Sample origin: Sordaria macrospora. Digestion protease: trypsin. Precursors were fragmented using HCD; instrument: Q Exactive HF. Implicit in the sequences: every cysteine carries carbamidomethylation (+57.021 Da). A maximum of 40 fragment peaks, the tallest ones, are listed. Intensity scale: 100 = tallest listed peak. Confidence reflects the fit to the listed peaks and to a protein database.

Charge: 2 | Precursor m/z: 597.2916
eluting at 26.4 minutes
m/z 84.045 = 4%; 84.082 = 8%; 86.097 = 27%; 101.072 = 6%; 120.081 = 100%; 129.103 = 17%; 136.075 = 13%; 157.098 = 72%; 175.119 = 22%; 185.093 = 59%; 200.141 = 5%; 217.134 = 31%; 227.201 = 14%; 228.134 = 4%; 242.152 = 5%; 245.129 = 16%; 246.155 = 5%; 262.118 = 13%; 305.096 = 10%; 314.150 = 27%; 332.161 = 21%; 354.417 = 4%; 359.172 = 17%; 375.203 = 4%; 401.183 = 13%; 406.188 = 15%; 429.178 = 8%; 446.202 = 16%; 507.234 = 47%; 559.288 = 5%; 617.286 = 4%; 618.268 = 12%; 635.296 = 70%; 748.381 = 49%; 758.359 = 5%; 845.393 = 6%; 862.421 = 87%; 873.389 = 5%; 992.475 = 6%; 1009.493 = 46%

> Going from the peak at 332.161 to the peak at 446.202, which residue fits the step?
The separation is 114.041, consistent with asparagine (N) at residue mass 114.043.

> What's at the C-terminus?
R = arginine.

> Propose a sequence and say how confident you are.
SPFNLQTCAR
Match confidence: 0.99
Close rivals: none found

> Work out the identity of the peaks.
175.119: y1+
246.155: y2+
406.188: y3+
507.234: y4+
635.296: y5+
748.381: y6+
862.421: y7+
1009.493: y8+
185.093: b2+
332.161: b3+
446.202: b4+
559.288: b5+
617.286: y5-H2O+
618.268: y5-NH3+
845.393: y7-NH3+
992.475: y8-NH3+
314.150: b3-H2O+
429.178: b4-NH3+
157.098: a2+
200.141: int NL-CO
217.134: int PF-CO
228.134: int NL
242.152: int LQ
245.129: int PF
262.118: int FN
359.172: int PFN
375.203: int FNL
84.045: imm(Q-NH3)
86.097: imm(L/I)
101.072: imm(Q)
120.081: imm(F)